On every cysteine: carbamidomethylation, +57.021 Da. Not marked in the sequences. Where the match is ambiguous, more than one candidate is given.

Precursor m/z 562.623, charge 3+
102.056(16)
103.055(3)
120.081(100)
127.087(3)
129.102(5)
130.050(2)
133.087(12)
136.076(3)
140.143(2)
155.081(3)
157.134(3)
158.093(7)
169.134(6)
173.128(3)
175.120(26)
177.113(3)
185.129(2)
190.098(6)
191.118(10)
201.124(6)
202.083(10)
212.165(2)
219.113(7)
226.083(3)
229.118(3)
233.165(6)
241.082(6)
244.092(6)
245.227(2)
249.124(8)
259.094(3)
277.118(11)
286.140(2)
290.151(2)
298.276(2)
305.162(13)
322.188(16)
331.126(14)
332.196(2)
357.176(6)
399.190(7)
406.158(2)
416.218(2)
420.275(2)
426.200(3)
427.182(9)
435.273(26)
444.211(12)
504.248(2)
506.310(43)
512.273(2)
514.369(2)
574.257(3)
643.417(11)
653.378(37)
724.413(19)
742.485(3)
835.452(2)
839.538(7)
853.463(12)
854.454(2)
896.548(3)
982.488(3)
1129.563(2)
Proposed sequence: ISNELFEEAFAIFR, 99%
Chemical formula: C79H116N18O23
Organism: Homo sapiens
Observed mass: 1684.847 Da
Residues whose order the peaks leave open: I1-S2, N3-E4, F6-E7
Fragment assignments: {"120.081": "F immonium", "506.310": "y4", "653.378": "y5", "175.120": "y1", "435.273": "y3", "724.413": "y6", "102.056": "E immonium", "322.188": "y2", "331.126": "internal SNE", "305.162": "y2-NH3", "444.211": "b4", "853.463": "y7", "277.118": "internal FE", "191.118": "internal AF-CO", "202.083": "internal SN", "427.182": "b4-NH3", "249.124": "internal FE-CO", "219.113": "internal AF", "158.093": "y1-NH3", "244.092": "internal NE", "357.176": "internal NEL", "201.124": "b2", "241.082": "internal EE-H2O", "157.134": "internal AI-CO", "259.094": "internal EE", "173.128": "a2", "426.200": "b4-H2O", "226.083": "internal NE-H2O", "332.196": "internal FAI", "835.452": "y7-H2O", "290.151": "internal AFA", "1129.563": "y9", "504.248": "internal NELF", "416.218": "a4", "185.129": "internal AI"}

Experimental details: The origin of the sample is Homo sapiens. Conditions of this sample: material: primary fibroblasts; treatment: interleukin 1-beta; extract: cytoplasmic fraction; method: Q Exactive, data-dependent, label-free. Fragmented by HCD.